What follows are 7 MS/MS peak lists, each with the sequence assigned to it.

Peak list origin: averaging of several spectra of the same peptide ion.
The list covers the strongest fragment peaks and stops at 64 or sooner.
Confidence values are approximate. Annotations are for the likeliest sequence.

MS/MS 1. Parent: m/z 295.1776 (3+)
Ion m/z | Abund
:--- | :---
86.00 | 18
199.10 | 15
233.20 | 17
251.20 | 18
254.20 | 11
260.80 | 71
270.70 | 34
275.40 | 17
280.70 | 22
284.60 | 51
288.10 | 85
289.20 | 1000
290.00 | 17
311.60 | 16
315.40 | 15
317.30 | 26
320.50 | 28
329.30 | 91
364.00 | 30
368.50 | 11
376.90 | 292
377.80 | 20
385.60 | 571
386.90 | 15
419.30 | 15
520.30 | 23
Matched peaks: 288.10 (y2) | 520.30 (y4) | 260.80 (y4 2+) | 329.30 (y5 2+) | 385.60 (y6 2+) | 364.00 (b3) | 376.90 (y6-H2O 2+) | 289.20 (prec-H2O 3+)
Candidate sequences: {"LLHTMLR": "almost certain, 99%"}

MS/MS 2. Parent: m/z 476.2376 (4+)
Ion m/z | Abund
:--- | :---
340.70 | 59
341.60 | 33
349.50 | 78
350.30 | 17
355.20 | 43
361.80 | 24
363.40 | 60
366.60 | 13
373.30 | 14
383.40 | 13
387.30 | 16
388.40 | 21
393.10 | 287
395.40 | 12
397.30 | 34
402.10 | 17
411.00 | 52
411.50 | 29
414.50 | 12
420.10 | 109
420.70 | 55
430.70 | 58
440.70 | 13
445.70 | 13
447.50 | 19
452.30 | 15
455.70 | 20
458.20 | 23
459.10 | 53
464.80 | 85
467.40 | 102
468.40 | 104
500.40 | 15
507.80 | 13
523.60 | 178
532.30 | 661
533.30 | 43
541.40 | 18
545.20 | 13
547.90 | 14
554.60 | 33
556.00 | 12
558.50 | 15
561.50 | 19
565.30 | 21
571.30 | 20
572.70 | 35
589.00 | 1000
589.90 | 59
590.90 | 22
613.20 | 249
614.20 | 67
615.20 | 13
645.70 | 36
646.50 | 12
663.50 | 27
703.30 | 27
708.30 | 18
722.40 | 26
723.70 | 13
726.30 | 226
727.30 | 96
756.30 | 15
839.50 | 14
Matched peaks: 722.40 (y6) | 468.40 (y8 2+) | 532.30 (y9 2+) | 589.00 (y10 2+) | 393.10 (y10 3+) | 613.20 (b5) | 726.30 (b6) | 420.10 (b7 2+) | 614.20 (b5 13C) | 727.30 (b6 13C)
Candidate sequences: {"HNMDDILQNVPNHNIK": "almost certain, 99%"}

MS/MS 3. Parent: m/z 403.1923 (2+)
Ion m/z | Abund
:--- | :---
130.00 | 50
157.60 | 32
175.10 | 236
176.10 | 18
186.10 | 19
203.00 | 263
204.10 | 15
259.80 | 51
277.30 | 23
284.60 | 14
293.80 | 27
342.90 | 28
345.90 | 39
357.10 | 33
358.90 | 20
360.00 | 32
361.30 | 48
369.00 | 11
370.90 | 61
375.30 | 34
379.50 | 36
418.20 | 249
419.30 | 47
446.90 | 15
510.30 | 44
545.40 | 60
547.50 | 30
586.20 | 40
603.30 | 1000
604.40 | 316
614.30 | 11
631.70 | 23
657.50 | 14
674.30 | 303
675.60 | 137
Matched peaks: 361.30 (y2) | 418.20 (y3) | 603.30 (y5) | 674.30 (y6) | 203.00 (b2) | 586.20 (y5-NH3) | 175.10 (y1 or a2) | 419.30 (y3 13C) | 604.40 (y5 13C)
Candidate sequences: {"MAGQGWR": "almost certain, 99%"}

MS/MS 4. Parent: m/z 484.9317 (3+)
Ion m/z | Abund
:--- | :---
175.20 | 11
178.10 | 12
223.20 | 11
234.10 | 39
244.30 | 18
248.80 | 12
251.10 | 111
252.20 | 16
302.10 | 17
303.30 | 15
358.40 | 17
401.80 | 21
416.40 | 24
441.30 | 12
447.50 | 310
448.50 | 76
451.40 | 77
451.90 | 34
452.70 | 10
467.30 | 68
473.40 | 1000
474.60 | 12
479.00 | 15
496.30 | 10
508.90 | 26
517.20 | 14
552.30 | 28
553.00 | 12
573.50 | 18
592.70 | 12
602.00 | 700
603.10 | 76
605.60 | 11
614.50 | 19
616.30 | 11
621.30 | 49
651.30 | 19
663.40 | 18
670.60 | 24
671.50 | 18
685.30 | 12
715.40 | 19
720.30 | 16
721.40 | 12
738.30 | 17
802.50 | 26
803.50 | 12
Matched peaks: 416.40 (y3) | 802.50 (y7) | 451.40 (y8 2+) | 508.90 (y9 2+) | 602.00 (y11 2+) | 670.60 (y12 2+) | 447.50 (y12 3+) | 251.10 (b2) | 552.30 (b5) | 803.50 (y7 13C)
Candidate sequences: {"LHGEDVSLDALKR": "almost certain, 99%"}

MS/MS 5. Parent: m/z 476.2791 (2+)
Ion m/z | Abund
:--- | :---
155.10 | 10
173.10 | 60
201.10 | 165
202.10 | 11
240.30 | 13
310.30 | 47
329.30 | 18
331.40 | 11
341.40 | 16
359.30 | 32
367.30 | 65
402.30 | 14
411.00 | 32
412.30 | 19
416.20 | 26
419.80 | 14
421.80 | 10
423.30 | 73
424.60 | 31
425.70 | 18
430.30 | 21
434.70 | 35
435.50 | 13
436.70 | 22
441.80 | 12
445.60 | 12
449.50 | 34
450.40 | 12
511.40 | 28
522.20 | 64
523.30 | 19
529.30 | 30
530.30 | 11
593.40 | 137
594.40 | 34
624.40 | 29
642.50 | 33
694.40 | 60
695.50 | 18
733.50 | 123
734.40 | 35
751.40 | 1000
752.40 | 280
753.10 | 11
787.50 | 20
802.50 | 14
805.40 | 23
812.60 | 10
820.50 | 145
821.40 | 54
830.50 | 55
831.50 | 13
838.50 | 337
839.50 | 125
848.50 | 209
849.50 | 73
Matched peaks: 310.30 (y2) | 423.30 (y3) | 593.40 (y5) | 694.40 (y6) | 751.40 (y7) | 838.50 (y8) | 201.10 (b2) | 359.30 (b4) | 430.30 (b5) | 529.30 (b6) | 642.50 (b7) | 805.40 (b8) | 733.50 (y7-H2O) | 820.50 (y8-H2O) | 511.40 (b6-H2O) | 624.40 (b7-H2O) | 173.10 (a2) | 530.30 (b6 13C) | 594.40 (y5 13C) | 695.50 (y6 13C) | 752.40 (y7 13C) | 839.50 (y8 13C)
Candidate sequences: {"LSGTAVIYK": "almost certain, 99%"}

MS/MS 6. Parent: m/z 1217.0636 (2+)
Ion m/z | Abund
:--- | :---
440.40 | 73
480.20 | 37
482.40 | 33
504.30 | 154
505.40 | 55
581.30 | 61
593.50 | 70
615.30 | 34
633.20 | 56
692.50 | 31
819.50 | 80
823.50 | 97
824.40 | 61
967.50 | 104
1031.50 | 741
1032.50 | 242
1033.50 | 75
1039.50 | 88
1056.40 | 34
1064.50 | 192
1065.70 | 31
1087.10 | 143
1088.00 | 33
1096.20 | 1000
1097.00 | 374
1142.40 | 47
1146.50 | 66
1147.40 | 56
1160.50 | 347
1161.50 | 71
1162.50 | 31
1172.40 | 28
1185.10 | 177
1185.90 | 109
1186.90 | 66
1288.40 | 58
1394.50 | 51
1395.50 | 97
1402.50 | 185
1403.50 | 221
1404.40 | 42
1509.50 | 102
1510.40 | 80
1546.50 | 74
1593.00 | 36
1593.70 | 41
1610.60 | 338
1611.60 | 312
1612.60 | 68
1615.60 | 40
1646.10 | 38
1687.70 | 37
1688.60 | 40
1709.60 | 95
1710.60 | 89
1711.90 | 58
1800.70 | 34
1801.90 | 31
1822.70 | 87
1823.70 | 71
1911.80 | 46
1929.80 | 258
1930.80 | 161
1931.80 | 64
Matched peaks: 504.30 (y4) | 633.20 (y5) | 819.50 (y6) | 1031.50 (y8) | 1146.50 (y9) | 1394.50 (y11) | 1509.50 (y12) | 1610.60 (y13) | 1709.60 (y14) | 1822.70 (y15) | 1096.20 (y19 2+) | 1160.50 (y20 2+) | 823.50 (b8) | 1039.50 (b10) | 1402.50 (b13) | 1800.70 (b16) | 1929.80 (b17) | 1593.70 (y13-NH3) | 1087.10 (y19-H2O 2+) | 1911.80 (b17-H2O) | 505.40 (y4 13C) | 824.40 (b8 13C) | 1032.50 (y8 13C) | 1147.40 (y9 13C) | 1510.40 (y12 13C) | 1611.60 (y13 13C) | 1710.60 (y14 13C) | 1823.70 (y15 13C) | 1930.80 (b17 13C)
Candidate sequences: {"IEPGDVLVTDM[+15.9949]TDPDWEPIM[+15.9949]K": "almost certain, 99%"}

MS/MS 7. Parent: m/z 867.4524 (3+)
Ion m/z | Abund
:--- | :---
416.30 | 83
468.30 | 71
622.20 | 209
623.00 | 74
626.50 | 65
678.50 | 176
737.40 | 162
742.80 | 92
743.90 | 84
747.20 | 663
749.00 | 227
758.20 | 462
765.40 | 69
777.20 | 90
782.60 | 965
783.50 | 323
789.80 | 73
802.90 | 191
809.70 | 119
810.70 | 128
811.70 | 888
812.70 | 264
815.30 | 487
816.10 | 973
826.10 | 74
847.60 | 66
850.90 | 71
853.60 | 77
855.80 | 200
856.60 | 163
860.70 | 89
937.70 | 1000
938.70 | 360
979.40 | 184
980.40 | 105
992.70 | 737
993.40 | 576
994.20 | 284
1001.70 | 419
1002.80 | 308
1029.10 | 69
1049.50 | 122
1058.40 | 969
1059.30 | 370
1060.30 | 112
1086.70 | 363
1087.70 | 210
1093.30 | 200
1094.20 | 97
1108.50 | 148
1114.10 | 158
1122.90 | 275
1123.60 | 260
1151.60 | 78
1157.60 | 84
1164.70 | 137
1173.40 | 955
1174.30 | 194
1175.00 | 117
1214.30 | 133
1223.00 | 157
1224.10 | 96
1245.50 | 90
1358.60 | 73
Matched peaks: 416.30 (y3) | 1086.70 (y9) | 678.50 (y11 2+) | 747.20 (y12 2+) | 811.70 (y13 2+) | 937.70 (y15 2+) | 1001.70 (y16 2+) | 1058.40 (y17 2+) | 1122.90 (y18 2+) | 1173.40 (y19 2+) | 782.60 (y19 3+) | 1223.00 (y20 2+) | 979.40 (b9) | 1108.50 (b10) | 1245.50 (b11) | 1358.60 (b12) | 758.20 (b13 2+) | 1093.30 (b19 2+) | 468.30 (b5-H2O) | 847.60 (b8-NH3) | 749.00 (b13-H2O 2+ or y18 3+) | 809.70 (b21 3+ or y20-H2O 3+) | 980.40 (b9 13C) | 1087.70 (y9 13C)
Candidate sequences: {"GVVTEIQHDEHLRPETTLEQLR": "almost certain, 99%"}

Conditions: Sample origin: Escherichia coli. Fragmentation type: CID. Low-resolution MS/MS; allow 0.5 m/z on fragment masses.